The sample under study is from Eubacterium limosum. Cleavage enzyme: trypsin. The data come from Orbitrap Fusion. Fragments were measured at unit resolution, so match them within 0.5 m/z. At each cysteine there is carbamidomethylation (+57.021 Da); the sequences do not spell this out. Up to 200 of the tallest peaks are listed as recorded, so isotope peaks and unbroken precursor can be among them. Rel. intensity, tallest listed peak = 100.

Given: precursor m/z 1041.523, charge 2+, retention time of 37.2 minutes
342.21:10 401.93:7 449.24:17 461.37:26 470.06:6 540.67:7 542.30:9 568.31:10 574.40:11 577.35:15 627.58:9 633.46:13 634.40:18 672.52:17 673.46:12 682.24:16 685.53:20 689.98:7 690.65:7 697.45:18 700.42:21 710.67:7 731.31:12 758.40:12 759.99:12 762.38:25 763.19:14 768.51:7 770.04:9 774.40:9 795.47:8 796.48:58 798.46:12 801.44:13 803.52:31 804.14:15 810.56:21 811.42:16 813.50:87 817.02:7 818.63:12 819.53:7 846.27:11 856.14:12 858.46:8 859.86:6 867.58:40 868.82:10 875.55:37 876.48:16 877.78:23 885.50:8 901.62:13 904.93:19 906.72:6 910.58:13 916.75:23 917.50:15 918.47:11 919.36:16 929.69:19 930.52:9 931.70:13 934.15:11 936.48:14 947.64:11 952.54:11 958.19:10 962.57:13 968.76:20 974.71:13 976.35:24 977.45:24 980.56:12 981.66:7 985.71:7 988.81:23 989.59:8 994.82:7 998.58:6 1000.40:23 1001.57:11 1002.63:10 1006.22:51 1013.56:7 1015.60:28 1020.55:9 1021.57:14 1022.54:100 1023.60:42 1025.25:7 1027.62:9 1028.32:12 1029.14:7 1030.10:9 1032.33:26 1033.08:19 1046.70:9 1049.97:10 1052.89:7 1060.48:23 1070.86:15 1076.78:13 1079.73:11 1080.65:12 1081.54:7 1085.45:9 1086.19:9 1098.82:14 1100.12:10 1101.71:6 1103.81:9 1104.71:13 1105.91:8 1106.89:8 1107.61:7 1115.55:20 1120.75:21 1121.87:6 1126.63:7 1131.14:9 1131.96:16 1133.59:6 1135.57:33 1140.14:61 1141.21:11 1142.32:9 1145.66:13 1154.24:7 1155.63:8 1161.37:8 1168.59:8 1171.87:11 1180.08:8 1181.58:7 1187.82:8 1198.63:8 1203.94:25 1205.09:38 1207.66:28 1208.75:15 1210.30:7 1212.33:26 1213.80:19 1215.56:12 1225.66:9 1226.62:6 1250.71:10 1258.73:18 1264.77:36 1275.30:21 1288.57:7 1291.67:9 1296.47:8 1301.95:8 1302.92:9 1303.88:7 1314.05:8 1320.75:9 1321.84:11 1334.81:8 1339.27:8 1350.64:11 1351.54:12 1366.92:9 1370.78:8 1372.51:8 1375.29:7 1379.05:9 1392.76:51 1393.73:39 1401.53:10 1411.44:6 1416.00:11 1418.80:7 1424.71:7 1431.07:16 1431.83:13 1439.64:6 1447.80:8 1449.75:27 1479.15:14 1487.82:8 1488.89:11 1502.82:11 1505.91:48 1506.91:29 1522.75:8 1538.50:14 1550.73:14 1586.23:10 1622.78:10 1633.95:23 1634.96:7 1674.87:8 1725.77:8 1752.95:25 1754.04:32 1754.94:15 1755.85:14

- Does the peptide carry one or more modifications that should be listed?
  No, none.

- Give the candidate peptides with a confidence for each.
  1. EGYVQIQEIFLETAANEK (confident)

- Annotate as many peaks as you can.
  y9 = 1022.54, y12 = 1392.76, y13 = 1505.91, y9 isotope = 1023.60, y12 isotope = 1393.73, y8 = 875.55, y11 = 1264.77, y10 = 1135.57, y13 isotope = 1506.91, b10 = 1207.66, b12 = 1449.75, y4 = 461.37, y7 = 762.38, y14 = 1633.95, b4 = 449.24, y8 isotope = 876.48, b10 isotope = 1208.75, b5 = 577.35, y7 isotope = 763.19, b13 = 1550.73, y6 = 633.46, b7-NH3 = 801.44, b8 = 947.64, b11 = 1320.75, b15-H2O = 1674.87, y13-H2O = 1487.82, y14 isotope = 1634.96

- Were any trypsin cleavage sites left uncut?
  Count: 0.

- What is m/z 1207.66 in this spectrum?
  What appears at m/z 1207.66 is b10, namely the first 10 residues (EGYVQIQEIF), charge 1+.